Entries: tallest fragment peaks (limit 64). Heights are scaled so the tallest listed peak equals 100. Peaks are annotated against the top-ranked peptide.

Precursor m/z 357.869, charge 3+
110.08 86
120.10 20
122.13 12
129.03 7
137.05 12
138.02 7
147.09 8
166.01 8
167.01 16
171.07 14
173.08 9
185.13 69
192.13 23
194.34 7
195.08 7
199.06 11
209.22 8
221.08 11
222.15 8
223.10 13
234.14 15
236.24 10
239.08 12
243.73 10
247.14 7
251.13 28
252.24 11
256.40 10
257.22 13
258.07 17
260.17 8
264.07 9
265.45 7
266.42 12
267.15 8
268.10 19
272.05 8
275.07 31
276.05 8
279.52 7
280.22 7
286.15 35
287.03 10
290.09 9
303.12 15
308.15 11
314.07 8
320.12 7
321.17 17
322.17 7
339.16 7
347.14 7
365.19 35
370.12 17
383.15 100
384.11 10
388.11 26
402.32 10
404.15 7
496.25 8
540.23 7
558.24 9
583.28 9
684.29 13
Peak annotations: y1 +R[Label:13C(6)15N(4)] 185.13, y2 +T 286.15, y3 +P 383.15, y4 +L 496.25, y5 +S 583.28, y6 +T 684.29, b2 +LH 251.13, b3 +H 388.11, y2-H2O 268.10, y3-H2O 365.19, b3-H2O 370.12, b4-H2O^2 236.24, b5-H2O 558.24, a2 223.10, immonium H 110.08, y3 13C 384.11
Suggested sequence: LHHTSLPTR[Label:13C(6)15N(4)]
Probability: 0.99
Mods: a heavy SILAC label on R9 | Molecular formula: C40[13C]6H76N12[15N]4O13 | Intensity explained: 49% | From protein: GRB2-associated-binding protein 3 (GAB3, Q8WWW8) | Position in protein: 194-202

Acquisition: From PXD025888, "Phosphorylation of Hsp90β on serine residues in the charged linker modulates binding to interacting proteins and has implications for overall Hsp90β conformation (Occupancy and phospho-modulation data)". Taxon: Homo sapiens. MS instrument: Orbitrap Fusion. Fragment tolerance: 0.5 m/z.